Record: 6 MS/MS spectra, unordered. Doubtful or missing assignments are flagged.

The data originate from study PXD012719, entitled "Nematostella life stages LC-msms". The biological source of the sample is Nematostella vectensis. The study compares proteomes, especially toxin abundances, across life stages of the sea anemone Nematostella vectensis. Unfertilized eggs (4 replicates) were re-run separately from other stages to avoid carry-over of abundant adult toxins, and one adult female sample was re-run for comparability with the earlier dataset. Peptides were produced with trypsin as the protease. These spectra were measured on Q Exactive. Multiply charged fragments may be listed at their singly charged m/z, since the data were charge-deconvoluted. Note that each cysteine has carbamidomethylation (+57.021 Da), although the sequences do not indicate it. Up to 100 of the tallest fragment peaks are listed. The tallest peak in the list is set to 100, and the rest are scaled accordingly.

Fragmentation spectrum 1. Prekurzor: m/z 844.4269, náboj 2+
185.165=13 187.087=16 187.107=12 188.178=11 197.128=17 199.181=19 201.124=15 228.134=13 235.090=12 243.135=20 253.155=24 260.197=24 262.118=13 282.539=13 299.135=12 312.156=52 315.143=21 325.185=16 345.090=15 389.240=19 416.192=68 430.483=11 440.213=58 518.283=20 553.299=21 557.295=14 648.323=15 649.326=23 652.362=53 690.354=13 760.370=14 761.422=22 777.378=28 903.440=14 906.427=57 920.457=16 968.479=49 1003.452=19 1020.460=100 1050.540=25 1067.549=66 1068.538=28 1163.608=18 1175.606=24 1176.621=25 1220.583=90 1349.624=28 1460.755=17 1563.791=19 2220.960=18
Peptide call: unidentified

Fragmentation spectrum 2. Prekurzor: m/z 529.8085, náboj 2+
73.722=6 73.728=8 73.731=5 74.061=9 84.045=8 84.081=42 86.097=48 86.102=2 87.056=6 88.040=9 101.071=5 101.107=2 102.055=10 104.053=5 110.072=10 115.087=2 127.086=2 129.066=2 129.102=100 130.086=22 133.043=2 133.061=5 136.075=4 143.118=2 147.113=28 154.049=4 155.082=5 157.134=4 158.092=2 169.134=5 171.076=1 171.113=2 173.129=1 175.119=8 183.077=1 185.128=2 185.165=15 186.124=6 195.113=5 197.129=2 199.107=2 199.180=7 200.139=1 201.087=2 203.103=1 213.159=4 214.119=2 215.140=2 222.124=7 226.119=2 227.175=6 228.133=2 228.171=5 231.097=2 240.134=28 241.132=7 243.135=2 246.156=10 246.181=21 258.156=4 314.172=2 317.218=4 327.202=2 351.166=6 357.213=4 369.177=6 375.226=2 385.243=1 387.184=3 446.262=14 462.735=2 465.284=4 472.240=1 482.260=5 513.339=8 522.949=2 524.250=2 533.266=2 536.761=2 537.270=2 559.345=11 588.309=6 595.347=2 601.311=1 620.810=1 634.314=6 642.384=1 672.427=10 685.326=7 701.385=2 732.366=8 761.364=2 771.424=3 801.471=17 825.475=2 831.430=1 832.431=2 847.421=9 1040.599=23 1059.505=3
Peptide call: EKELIAEVK
P(correct): 0.99
Ion assignments:
- imm(E-H2O), 84.045
- imm(K-NH3), 84.081
- imm(L/I), 86.097
- imm(K), 101.107
- a1, 102.055
- y1-H2O, 129.102
- y1-NH3, 130.086
- y1, 147.113
- y2-H2O, 228.171
- b2-H2O, 240.134
- y2, 246.181
- internal IAE, 314.172
- y3-H2O, 357.213
- b3-H2O, 369.177
- y3, 375.226
- b3, 387.184
- y4, 446.262
- y8++, 465.284
- b4-H2O, 482.260
- y5, 559.345
- b5-H2O, 595.347
- y6, 672.427
- y7, 801.471

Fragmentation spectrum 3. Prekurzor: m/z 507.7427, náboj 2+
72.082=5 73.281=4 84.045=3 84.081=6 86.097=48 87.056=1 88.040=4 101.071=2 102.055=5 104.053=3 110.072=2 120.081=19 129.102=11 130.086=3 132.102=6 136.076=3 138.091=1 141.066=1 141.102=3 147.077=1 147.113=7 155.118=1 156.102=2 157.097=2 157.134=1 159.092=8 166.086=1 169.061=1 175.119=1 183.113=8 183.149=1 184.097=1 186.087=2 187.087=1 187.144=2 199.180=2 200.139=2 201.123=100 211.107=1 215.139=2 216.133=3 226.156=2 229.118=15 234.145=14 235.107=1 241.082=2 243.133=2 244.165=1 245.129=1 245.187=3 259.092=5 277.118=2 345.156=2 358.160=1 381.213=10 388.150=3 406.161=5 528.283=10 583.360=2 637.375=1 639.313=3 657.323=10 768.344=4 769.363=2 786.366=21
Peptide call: EVEEFFSK
P(correct): 0.85
Competing matches: DLEEFFSK [0.05]
Ion assignments, taking the likeliest candidate:
- imm(V), 72.082
- imm(E-H2O), 84.045
- imm(K-NH3), 84.081
- a1, 102.055
- imm(F), 120.081
- y1-H2O, 129.102
- y1-NH3, 130.086
- y1, 147.113
- a2, 201.123
- b2-H2O, 211.107
- y2-H2O, 216.133
- b2, 229.118
- y2, 234.145
- internal FS, 235.107
- internal EE-H2O, 241.082
- internal EE, 259.092
- internal EF, 277.118
- b3, 358.160
- y3, 381.213
- internal EEF-H2O, 388.150
- internal EEF, 406.161
- y4, 528.283
- y5-H2O, 639.313
- y5, 657.323
- y6, 786.366

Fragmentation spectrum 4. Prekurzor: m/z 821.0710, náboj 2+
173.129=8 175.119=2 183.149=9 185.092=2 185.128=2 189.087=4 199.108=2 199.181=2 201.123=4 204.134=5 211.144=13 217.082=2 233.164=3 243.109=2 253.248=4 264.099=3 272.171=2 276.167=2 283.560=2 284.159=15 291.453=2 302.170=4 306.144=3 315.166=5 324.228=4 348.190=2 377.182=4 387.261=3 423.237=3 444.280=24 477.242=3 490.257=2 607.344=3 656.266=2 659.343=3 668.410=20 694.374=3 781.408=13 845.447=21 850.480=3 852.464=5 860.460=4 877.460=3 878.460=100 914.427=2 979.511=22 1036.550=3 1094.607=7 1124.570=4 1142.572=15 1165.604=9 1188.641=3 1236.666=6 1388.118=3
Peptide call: no peptide assigned

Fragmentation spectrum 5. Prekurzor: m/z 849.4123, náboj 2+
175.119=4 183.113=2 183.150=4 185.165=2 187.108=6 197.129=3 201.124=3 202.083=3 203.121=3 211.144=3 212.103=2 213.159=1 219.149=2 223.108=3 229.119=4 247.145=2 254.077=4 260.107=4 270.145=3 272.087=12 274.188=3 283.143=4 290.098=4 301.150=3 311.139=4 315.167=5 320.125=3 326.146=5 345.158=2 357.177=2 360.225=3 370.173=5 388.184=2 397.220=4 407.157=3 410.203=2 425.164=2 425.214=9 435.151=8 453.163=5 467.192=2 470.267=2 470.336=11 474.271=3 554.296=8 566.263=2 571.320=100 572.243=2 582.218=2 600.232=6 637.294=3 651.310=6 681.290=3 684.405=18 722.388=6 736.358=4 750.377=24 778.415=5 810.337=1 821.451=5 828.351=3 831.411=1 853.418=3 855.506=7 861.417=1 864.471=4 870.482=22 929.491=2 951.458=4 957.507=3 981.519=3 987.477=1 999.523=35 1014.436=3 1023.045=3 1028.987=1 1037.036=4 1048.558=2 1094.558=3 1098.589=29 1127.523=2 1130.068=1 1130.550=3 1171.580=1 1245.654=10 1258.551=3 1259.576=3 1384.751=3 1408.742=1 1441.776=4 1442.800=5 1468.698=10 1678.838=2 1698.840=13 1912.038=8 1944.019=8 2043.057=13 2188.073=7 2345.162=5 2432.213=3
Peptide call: unidentified

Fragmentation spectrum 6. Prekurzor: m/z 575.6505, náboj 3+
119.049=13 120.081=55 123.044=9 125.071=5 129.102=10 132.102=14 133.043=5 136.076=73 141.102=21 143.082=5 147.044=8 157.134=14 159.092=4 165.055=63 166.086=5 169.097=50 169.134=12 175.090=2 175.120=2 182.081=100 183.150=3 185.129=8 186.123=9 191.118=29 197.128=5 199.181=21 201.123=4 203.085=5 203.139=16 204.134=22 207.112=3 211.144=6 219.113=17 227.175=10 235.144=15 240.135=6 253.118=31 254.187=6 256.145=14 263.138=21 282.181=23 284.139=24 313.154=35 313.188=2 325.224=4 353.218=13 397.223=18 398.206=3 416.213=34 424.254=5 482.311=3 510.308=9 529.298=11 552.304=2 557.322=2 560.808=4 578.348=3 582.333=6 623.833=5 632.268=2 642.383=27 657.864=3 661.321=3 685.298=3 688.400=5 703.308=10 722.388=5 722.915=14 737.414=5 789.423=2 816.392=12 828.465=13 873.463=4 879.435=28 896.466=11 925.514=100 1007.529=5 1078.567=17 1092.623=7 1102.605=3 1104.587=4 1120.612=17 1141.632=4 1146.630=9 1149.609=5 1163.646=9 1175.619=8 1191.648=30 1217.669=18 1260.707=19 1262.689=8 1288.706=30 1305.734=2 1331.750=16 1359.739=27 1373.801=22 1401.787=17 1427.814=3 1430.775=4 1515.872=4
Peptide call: unassigned